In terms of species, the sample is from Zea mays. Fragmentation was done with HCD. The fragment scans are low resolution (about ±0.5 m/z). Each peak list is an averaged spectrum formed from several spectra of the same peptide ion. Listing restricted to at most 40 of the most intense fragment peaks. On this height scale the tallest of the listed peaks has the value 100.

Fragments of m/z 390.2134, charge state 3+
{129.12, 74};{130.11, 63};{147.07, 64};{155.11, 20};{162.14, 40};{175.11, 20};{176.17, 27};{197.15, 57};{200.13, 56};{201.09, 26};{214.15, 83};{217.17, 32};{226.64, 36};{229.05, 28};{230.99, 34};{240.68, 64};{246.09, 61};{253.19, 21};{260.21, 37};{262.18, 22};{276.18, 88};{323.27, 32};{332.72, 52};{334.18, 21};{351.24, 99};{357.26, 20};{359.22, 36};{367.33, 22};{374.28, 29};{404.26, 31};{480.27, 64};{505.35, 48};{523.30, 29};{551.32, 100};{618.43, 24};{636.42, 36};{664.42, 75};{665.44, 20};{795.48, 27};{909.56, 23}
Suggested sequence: GRHEALMNIK (99%)
Theoretical neutral mass: 1167.6183 Da; Bonds covered: 8 of 9
Assigned peaks:
{129.12, 74} <y1-H2O>;{130.11, 63} <unassigned>;{147.07, 64} <y1>;{155.11, 20} <unassigned>;{162.14, 40} <unassigned>;{175.11, 20} <unassigned>;{176.17, 27} <b3^2>;{197.15, 57} <b2-NH3>;{200.13, 56} <unassigned>;{201.09, 26} <unassigned>;{214.15, 83} <b2>;{217.17, 32} <unassigned>;{226.64, 36} <unassigned>;{229.05, 28} <unassigned>;{230.99, 34} <unassigned>;{240.68, 64} <b4^2>;{246.09, 61} <unassigned>;{253.19, 21} <y4^2>;{260.21, 37} <y2>;{262.18, 22} <unassigned>;{276.18, 88} <b5^2>;{323.27, 32} <a3>;{332.72, 52} <b6^2>;{334.18, 21} <b3-NH3>;{351.24, 99} <b3>;{357.26, 20} <y3-NH3>;{359.22, 36} <unassigned>;{367.33, 22} <unassigned>;{374.28, 29} <y3>;{404.26, 31} <unassigned>;{480.27, 64} <b4>;{505.35, 48} <y4>;{523.30, 29} <a5>;{551.32, 100} <b5>;{618.43, 24} <y5>;{636.42, 36} <unassigned>;{664.42, 75} <b6>;{665.44, 20} <b6 iso1>;{795.48, 27} <b7>;{909.56, 23} <b8>